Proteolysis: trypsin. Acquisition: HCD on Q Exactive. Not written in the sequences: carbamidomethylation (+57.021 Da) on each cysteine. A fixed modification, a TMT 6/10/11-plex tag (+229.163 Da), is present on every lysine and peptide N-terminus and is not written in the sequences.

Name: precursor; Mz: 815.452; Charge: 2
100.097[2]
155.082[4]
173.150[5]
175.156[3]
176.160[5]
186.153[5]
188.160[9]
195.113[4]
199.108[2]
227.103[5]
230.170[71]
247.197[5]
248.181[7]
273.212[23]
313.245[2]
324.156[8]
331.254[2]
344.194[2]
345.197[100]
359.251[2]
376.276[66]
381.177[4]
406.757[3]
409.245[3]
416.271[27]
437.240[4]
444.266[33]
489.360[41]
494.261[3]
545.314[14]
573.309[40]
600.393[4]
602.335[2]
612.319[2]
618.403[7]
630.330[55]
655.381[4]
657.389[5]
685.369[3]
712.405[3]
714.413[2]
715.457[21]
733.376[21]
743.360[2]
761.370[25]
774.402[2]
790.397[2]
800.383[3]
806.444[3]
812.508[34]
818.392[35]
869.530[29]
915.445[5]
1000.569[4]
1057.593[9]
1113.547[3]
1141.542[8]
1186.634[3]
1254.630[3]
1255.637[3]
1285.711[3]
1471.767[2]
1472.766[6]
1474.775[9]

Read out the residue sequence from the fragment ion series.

For the precursor at m/z 815.452 in charge state 2+, the neutral mass is 1628.889 Da.

Stepping through the y ions from the C-terminus, beginning from water plus a proton (19.018):
y1 376.276: +357.258 = K(+229.16)
y2 489.360: +113.084 = L/I
y3 618.403: +129.043 = E
y4 715.457: +97.054 = P
y5 812.508: +97.051 = P
y6 869.530: +57.022 = G
y7 1000.569: +131.039 = M
y8 1057.593: +57.024 = G
y9 1186.634: +129.041 = E
y10 1285.711: +99.077 = V
Step from the final y ion to the whole peptide (MH+): 344.19 = D with the terminal +229.16

With a proton (1.007) as the starting point, the b ladder from the N-terminus reads:
b1 345.197: +344.190 = D with the terminal +229.16
b2 444.266: +99.069 = V
b3 573.309: +129.043 = E
b4 630.330: +57.021 = G
b5 761.370: +131.040 = M
b6 818.392: +57.022 = G
b7 915.445: +97.053 = P
b9 1141.542: +226.097 = possibly E + P (order not shown)
b10 1254.630: +113.088 = L/I
Last b -> MH+ - H2O (whole peptide): 357.26 = K(+229.16)

We match the spectrum to DVEGMGPPEIK, calculated mass 1628.885 Da. Telling L from I takes more than these masses.

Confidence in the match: very strong
Ion assignments: {"345.197": "b1", "230.170": "tag ion", "376.276": "y1", "630.330": "b4", "489.360": "y2", "573.309": "b3", "818.392": "b6", "812.508": "y5", "444.266": "b2", "869.530": "y6", "416.271": "a2", "761.370": "b5", "733.376": "a5", "715.457": "y4", "545.314": "a3", "1057.593": "y8", "1141.542": "b9", "324.156": "internal-PPE", "618.403": "y3", "915.445": "b7", "227.103": "internal-PE", "1000.569": "y7", "381.177": "internal-GPPE", "437.240": "internal-PPEI", "600.393": "y3-H2O", "195.113": "internal-PP", "155.082": "internal-GP", "1186.634": "y9", "1113.547": "a9", "1285.711": "y10", "806.444": "precursor-H2O^2", "1255.637": "b10 13C", "1254.630": "b10", "406.757": "y5^2", "800.383": "b6-H2O", "743.360": "b5-H2O", "790.397": "a6", "359.251": "y1-NH3", "199.108": "internal-PE-CO", "612.319": "b4-H2O", "602.335": "a4"}